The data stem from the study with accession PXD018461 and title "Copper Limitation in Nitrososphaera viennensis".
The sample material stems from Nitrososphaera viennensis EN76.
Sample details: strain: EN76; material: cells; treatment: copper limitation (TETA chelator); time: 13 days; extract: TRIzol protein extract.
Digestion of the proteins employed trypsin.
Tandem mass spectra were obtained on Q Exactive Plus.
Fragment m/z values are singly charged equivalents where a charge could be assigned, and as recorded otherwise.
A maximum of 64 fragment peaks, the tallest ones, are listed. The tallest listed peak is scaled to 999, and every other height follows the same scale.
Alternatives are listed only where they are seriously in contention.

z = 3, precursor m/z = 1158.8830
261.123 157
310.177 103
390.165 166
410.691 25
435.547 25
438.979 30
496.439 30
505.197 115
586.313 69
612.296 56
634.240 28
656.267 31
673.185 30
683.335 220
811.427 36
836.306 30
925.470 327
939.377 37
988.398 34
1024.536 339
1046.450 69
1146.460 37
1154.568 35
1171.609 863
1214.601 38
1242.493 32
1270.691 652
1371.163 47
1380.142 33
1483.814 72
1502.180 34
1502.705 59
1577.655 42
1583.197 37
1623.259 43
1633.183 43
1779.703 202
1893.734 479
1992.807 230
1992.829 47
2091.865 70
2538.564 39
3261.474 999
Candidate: VIPYEDESDSRYSFTSDNVVFVNKANSTYK (good, 90%)
PTMs: none
Elemental formula: C154H228N38O54
Monoisotopic mass: 3473.6263 Da
Precursor error: +0.2 ppm
Matched intensity: 53%
Backbone bonds with an ion: 10 of 29
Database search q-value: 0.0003
Order not fixed by the main ion series: V1-P3, Y4-D17, N18-V19, N26-T28, Y29-K30
Fragment assignments:
310.18,y2 +YK
612.30,y5 +NST
683.34,y6 +A
811.43,y7 +K
925.47,y8 +N
1024.54,y9 +V
1171.61,y10 +F
586.31,y10²⁺
1270.69,y11 +V
1483.81,y13 +NV
1583.20,y27²⁺
1154.57,y10-NH3
1371.16,y24-NH3²⁺
1623.26,y28-NH3²⁺
261.12,internal PY
390.17,internal PYE